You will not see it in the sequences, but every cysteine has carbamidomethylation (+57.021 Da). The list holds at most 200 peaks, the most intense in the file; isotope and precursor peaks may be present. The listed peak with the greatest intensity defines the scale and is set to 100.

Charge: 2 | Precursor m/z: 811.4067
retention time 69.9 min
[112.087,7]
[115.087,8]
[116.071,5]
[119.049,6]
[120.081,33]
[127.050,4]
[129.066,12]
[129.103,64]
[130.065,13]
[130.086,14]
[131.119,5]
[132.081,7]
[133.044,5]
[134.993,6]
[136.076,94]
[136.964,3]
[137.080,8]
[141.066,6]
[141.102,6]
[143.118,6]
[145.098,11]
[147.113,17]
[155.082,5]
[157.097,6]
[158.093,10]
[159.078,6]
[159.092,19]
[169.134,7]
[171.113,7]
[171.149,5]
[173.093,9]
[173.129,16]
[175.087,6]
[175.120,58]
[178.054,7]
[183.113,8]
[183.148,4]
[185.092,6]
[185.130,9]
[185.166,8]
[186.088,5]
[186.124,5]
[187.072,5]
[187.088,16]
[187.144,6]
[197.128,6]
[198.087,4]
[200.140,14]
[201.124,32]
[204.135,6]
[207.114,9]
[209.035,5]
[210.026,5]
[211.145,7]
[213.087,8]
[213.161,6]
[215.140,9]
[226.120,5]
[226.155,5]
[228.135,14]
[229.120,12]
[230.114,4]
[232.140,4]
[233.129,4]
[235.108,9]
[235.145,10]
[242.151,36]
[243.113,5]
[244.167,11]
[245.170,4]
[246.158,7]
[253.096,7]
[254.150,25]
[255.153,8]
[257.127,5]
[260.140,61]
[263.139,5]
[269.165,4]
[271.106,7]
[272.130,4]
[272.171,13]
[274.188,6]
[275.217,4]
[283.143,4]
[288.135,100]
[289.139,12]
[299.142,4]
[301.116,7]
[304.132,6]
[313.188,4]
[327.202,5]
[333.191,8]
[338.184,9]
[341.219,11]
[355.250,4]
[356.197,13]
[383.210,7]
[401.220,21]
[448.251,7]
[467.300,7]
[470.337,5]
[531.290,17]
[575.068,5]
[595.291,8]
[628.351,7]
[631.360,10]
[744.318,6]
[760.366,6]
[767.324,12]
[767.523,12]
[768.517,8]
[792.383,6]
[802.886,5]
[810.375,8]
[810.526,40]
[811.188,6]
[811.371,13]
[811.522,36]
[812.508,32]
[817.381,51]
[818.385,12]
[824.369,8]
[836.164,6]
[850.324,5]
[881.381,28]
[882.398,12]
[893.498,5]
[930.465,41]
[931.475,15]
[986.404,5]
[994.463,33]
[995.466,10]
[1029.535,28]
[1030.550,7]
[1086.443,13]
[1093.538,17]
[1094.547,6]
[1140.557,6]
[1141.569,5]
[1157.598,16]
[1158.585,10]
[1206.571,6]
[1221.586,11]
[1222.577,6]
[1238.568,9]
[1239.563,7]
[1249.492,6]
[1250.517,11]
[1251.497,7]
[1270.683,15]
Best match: TWIQVIGNDM(+15.99)TTAR - 0.99
Formula: C69H112N20O23S
Calculated mass: 1620.7930 Da
Precursor error: +3.6 ppm
Matched intensity: 35%
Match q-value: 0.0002
Measured neutral mass: 1620.799 Da
Order not fixed by the main ion series: T1-W2, N8-D9
What each peak is: {"112.087": "R-NH3 immonium", "158.093": "y_1-NH3", "159.092": "W immonium", "175.120": "y_1", "246.158": "y_2", "260.140": "a_2", "288.135": "b_2", "289.139": "b_2 M+1", "341.219": "internal IQV", "383.210": "b_3-H2O", "401.220": "b_3", "448.251": "y_4", "531.290": "y_5-CH4SO", "595.291": "y_5", "628.351": "b_5", "760.366": "y_7-CH4SO", "802.886": "prec-NH3 2+", "817.381": "y_8-CH4SO", "818.385": "y_8-CH4SO M+1", "824.369": "y_7", "881.381": "y_8", "930.465": "y_9-CH4SO", "931.475": "y_9-CH4SO M+1", "994.463": "y_9", "995.466": "y_9 M+1", "1029.535": "y_10-CH4SO", "1093.538": "y_10", "1094.547": "y_10 M+1", "1157.598": "y_11-CH4SO", "1221.586": "y_11", "1270.683": "y_12-CH4SO"}

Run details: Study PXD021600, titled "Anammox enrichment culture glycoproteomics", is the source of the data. Species in the dataset: Candidatus Kuenenia stuttgartensis and Candidatus Brocadia sapporoensis. Recorded for this sample: material: enrichment culture biomass. The enzyme used for digestion was trypsin. Peptides were fragmented with HCD and the spectra were recorded on Q Exactive.